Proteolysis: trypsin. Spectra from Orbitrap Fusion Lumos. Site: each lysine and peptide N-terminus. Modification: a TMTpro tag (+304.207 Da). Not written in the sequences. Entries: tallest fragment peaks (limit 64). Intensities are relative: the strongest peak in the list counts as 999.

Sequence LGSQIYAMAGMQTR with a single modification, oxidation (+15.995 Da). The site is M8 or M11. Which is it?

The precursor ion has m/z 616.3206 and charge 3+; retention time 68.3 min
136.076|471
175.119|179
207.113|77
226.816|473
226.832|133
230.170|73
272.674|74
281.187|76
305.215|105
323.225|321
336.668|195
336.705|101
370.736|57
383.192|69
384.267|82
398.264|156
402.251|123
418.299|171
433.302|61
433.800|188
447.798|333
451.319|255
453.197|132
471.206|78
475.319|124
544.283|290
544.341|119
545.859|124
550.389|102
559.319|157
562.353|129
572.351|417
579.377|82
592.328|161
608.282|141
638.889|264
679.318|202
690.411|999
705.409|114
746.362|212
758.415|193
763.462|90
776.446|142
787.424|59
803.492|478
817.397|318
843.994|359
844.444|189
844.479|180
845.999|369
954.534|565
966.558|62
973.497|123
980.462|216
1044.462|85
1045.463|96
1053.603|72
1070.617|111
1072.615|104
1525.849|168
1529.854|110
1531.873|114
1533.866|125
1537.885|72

On the basis of y5 at 608.282 and y6 at 679.318, the site that fits is M11, not M8. Result: site M11, LGSQIYAMAGM[Oxidation]QTR.

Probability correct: 99%
Annotated peaks:
Y immonium: 136.076
y1: 175.119
intact tag: 305.215
b1: 418.299
b2: 475.319
y5-CH4SO: 544.283
b3-H2O: 544.341
b3: 562.353
y5: 608.282
y6: 679.318
b4: 690.411
y7-CH4SO: 746.362
b5: 803.492
y8-CH4SO: 817.397
b6: 966.558
y9-CH4SO: 980.462
y9: 1044.462
y9 isotope: 1045.463